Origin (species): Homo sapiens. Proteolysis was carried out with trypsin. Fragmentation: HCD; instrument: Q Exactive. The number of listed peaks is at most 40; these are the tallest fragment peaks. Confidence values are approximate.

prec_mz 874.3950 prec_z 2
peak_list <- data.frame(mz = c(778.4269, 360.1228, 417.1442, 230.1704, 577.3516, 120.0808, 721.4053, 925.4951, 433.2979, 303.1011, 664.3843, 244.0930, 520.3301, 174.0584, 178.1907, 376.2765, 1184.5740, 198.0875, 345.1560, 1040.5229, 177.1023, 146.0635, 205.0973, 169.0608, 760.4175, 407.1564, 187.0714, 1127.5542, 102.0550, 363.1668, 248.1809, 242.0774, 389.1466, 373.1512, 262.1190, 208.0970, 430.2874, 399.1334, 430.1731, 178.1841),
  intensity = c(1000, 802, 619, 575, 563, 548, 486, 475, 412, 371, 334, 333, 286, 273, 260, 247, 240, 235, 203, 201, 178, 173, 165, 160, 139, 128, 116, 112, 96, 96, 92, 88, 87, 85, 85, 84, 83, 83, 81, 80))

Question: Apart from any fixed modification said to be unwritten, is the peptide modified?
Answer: Yes. Modification list: acetylation on the N-terminus and a TMT 6/10/11-plex tag on K16.

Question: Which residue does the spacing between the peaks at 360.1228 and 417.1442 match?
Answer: gap=57.0214; residue=glycine (G); residue mass=57.0215

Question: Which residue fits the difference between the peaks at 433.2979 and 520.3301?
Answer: A difference of 87.0322 is observed; it matches serine (S), residue mass 87.0320.

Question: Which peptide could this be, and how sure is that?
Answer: [Acetyl]-MEGGFGSDFGGSGSGK[TMT6plex] (very high)

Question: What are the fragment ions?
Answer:
| m/z | ion |
|---|---|
| 376.2765 | y1 |
| 433.2979 | y2 |
| 520.3301 | y3 |
| 577.3516 | y4 |
| 664.3843 | y5 |
| 721.4053 | y6 |
| 778.4269 | y7 |
| 925.4951 | y8 |
| 1040.5229 | y9 |
| 1127.5542 | y10 |
| 1184.5740 | y11 |
| 174.0584 | b1 |
| 303.1011 | b2 |
| 360.1228 | b3 |
| 417.1442 | b4 |
| 760.4175 | y7-H2O |
| 399.1334 | b4-H2O |
| 146.0635 | a1 |
| 389.1466 | a4 |
| 169.0608 | int. EG-H2O |
| 177.1023 | int. GF-CO |
| 187.0714 | int. EG |
| 205.0973 | int. GF |
| 244.0930 | int. EGG |
| 262.1190 | int. GGF |
| 407.1564 | int. FGSD |
| 102.0550 | imm(E) |
| 120.0808 | imm(F) |
| 230.1704 | tag ion |